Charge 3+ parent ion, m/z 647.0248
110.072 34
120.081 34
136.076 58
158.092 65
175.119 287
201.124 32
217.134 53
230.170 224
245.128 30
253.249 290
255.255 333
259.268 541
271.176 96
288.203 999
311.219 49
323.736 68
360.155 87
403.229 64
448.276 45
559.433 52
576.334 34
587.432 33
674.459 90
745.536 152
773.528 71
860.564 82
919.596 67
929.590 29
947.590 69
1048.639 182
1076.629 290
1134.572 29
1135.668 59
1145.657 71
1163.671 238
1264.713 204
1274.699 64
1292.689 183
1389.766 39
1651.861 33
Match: [TMT6plex]-K[TMT6plex]SVSSESEPFN[Deamidated]LR (prob. 99%)
Modifications: a TMT 6/10/11-plex tag on the N-terminus, a TMT 6/10/11-plex tag on K1 and deamidation on N11; Theoretical neutral mass: 1938.0464 Da; Precursor mass error: +3.2 ppm; Matched intensity: 72%; Bonds covered: 12 of 12
Interpreted peaks:
110.072 34 unknown
120.081 34 F immonium
136.076 58 unknown
158.092 65 y1-NH3
175.119 287 y1
201.124 32 unknown
217.134 53 PF-CO internal
230.170 224 whole tag
245.128 30 PF internal
253.249 290 unknown
255.255 333 unknown
259.268 541 unknown
271.176 96 y2-NH3
288.203 999 y2
311.219 49 unknown
323.736 68 unknown
360.155 87 PFN[Deamidated] internal
403.229 64 y3
448.276 45 unknown
559.433 52 a1
576.334 34 unknown
587.432 33 b1
674.459 90 b2
745.536 152 a3
773.528 71 b3
860.564 82 b4
919.596 67 a5
929.590 29 b5-H2O
947.590 69 b5
1048.639 182 a6
1076.629 290 b6
1134.572 29 unknown
1135.668 59 a7
1145.657 71 b7-H2O
1163.671 238 b7
1264.713 204 a8
1274.699 64 b8-H2O
1292.689 183 b8
1389.766 39 b9
1651.861 33 b11

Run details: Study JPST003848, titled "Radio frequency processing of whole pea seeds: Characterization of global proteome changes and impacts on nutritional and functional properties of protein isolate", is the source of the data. Organism(s): Lathyrus oleraceus subsp. oleraceus. Recorded for this sample: material: seed protein isolate. Proteolysis: trypsin. Data acquired on Q Exactive.